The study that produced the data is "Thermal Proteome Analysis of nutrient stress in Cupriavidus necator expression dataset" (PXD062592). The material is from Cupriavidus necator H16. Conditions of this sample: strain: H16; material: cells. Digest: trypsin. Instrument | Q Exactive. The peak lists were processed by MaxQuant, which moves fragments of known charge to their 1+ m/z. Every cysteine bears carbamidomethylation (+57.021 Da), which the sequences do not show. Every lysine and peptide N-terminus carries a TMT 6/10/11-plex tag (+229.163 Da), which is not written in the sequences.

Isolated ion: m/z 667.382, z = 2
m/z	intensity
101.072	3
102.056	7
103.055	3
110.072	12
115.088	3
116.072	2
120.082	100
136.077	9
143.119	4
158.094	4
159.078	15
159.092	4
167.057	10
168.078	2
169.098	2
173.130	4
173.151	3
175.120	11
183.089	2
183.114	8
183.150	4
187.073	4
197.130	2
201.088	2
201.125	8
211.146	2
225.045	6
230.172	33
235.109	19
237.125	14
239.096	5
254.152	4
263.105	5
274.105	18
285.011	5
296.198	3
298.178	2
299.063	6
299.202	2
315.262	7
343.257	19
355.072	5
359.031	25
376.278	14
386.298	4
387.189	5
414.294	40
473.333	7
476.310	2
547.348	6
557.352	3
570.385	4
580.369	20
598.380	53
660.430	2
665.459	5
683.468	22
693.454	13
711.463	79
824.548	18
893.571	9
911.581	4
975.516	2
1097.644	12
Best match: LAPSILSADFA (prob. 50%); alternatively IAPSILSADFA (prob. 50%)
I/L variants: identical fragment masses.
Measured neutral mass: 1332.749 Da
What each peak is for the first candidate:
m/z 237.125: y2
m/z 343.257: b1
m/z 414.294: b2
m/z 598.380: b4
m/z 711.463: b5
m/z 824.548: b6
m/z 911.581: b7
m/z 1097.644: b9
m/z 580.369: b4-H2O
m/z 693.454: b5-H2O
m/z 893.571: b7-H2O
m/z 315.262: a1
m/z 386.298: a2
m/z 570.385: a4
m/z 683.468: a5
m/z 159.078: int. SA
m/z 169.098: int. AP
m/z 173.130: int. SI-CO
m/z 183.114: int. SI-H2O
m/z 187.073: int. AD
m/z 201.125: int. SI
m/z 235.109: int. DF-CO
m/z 263.105: int. DF
m/z 274.105: int. SAD
m/z 298.178: int. PSI
m/z 387.189: int. LSAD
m/z 120.082: imm F
m/z 230.172: tag ion